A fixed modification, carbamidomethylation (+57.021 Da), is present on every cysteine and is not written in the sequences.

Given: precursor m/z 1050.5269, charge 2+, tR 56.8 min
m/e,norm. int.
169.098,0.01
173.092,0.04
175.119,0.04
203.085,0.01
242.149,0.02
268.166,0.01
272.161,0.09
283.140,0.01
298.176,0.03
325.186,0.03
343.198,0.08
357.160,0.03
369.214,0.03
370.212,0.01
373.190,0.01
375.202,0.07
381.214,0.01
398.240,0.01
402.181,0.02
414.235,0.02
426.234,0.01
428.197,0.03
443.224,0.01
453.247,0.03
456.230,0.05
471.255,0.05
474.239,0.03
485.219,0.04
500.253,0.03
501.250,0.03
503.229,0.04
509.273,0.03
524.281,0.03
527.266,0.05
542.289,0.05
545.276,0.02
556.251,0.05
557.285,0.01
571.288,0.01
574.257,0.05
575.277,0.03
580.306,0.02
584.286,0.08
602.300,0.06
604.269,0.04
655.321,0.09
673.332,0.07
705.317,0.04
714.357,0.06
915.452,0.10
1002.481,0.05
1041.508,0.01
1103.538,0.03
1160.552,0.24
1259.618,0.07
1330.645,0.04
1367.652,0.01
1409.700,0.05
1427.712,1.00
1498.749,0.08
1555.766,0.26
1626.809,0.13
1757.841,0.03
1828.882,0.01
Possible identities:
1. TAVAMAGAPAVGTSPLTGGDAER (99%)
Modified residues: none; Calculated monoisotopic mass: 2099.0317 Da; Bonds covered: 17 of 22; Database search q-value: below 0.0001; Protein match: Cytochrome c-type biogenesis protein CcmF (ccmF, Q1D7C1); Location: 648-670; Protein's organism: Myxococcus xanthus
Peaks accounted for:
169.098 internal AP
173.092 b2
175.119 y1
203.085 internal AM
242.149 internal AVA
268.166 internal PAV
272.161 b3
298.176 internal SPL
325.186 b4-H2O
343.198 b4
369.214 internal PLTG
373.190 internal AVAM
375.202 y3
426.234 internal PAVGT
456.230 b5-H2O
474.239 b5
527.266 b6-H2O
545.276 b6
584.286 b7-H2O
602.300 b7
604.269 y6
655.321 b8-H2O
673.332 b8
705.317 y7
714.357 y15(2+)
915.452 y9
1002.481 y10
1041.508 p-H2O(2+)
1103.538 y11
1160.552 y12
1259.618 y13
1330.645 y14
1409.700 y15-H2O
1427.712 y15
1498.749 y16
1555.766 y17
1626.809 y18
1757.841 y19
1828.882 y20

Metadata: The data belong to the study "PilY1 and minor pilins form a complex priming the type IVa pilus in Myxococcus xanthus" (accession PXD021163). organism=Myxococcus xanthus DK 1622. Conditions of this sample: strain: DK1622 derivative. Enzyme used for proteolysis: trypsin. The spectra were recorded on Q Exactive.